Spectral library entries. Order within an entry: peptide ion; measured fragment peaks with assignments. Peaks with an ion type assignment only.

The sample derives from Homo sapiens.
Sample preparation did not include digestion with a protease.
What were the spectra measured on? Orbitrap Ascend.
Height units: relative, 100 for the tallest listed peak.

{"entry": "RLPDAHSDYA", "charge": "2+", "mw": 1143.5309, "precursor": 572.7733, "mass": [110.071, 136.076, 209.104, 253.119, 270.193, 345.688, 411.160, 482.273, 525.315, 553.310, 662.377, 663.276, 690.369, 777.403, 874.418, 875.356, 892.431, 1027.497, 1055.488, 1144.540], "abundance": [10, 11, 3, 4, 2, 11, 2, 27, 2, 16, 2, 5, 15, 12, 18, 2, 100, 27, 27, 92], "label": ["Imm-H", "Imm-Y", "internal AH", "y(2)+", "b(2)+", "b(6)++", "internal DAHS", "b(4)+", "a(5)+", "b(5)+", "a(6)+", "y(6)+", "b(6)+", "b(7)+", "b(8)-H2O+", "y(8)+", "b(8)+", "a(9)+", "b(9)+", "parent+"]}
Conf.: 99%

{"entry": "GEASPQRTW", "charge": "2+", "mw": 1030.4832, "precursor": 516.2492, "mass": [159.077, 159.092, 187.071, 205.097, 258.109, 345.141, 590.307, 687.358, 774.390, 845.428], "abundance": [12, 18, 13, 31, 8, 5, 4, 100, 26, 30], "label": ["a(2)+", "Imm-W", "b(2)+", "y(1)+", "b(3)+", "b(4)+", "y(4)+", "y(5)+", "y(6)+", "y(7)+"]}
Conf.: 99%

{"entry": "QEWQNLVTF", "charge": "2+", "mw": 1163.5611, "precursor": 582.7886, "mass": [120.081, 159.092, 166.087, 249.124, 267.134, 686.289, 782.351, 799.375, 898.449, 981.480], "abundance": [89, 67, 57, 16, 100, 38, 47, 27, 19, 14], "label": ["Imm-F", "Imm-W", "y(1)+", "y(2)-H2O+", "y(2)+", "b(5)+", "b(6)-NH3+", "b(6)+", "b(7)+", "b(8)-H2O+"]}
Conf.: 98%

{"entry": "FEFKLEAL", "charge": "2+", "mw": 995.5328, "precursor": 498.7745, "mass": [120.081, 132.102, 203.139, 215.139, 243.134, 249.124, 276.171, 277.119, 389.256, 442.265, 518.297, 573.363, 720.429, 794.411, 849.473, 865.443], "abundance": [100, 33, 9, 6, 91, 36, 9, 18, 5, 6, 6, 7, 35, 6, 11, 11], "label": ["Imm-F", "y(1)+", "y(2)+", "internal LE-CO", "internal LE", "a(2)+", "internal FK", "b(2)+", "internal FKL", "internal KLEA", "internal EFKL", "y(5)+", "y(6)+", "b(6)+", "y(7)+", "b(7)+"]}
Conf.: 99%